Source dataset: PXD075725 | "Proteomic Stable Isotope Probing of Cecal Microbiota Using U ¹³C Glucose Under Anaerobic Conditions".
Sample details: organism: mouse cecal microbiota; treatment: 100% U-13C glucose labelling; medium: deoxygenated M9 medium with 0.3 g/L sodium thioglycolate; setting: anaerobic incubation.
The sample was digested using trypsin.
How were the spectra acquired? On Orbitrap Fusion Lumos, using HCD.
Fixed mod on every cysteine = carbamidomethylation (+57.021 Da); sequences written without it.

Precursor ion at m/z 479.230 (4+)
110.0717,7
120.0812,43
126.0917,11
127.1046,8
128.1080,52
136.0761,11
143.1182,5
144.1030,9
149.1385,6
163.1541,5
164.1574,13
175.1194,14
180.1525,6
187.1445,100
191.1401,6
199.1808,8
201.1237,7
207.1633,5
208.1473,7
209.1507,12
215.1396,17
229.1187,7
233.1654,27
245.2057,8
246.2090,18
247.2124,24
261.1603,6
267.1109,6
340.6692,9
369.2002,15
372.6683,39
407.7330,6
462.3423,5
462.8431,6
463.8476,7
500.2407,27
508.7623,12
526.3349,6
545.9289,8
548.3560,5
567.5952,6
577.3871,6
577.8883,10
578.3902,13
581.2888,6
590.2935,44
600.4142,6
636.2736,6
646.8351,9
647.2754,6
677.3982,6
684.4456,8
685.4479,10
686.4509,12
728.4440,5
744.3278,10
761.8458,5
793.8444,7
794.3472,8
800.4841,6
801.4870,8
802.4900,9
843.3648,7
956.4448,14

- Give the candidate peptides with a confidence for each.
  TLIDSLHEFNPM(ox)MGHR
Certainty: high

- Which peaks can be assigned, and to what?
  H immonium (110.0717), F immonium (120.0812), y1 (175.1194), a2 (187.1445), b2 (215.1396), y6-CH4SO²⁺ (340.6692), y3 (369.2002), y6²⁺ (372.6683), y4 (500.2407), y10²⁺ (636.2736), y5 (647.2754), y6 (744.3278), y13-CH4SO²⁺ (761.8458), y13²⁺ (793.8444), y13²⁺ M+1 (794.3472)

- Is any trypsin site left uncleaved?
  Zero.

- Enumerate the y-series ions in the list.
  y1, y3, y4, y5, y6, y10 and y13.

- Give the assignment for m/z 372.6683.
  Peak m/z 372.6683 -> y6²⁺: the last 6 residues (PMMGHR), charge 2+.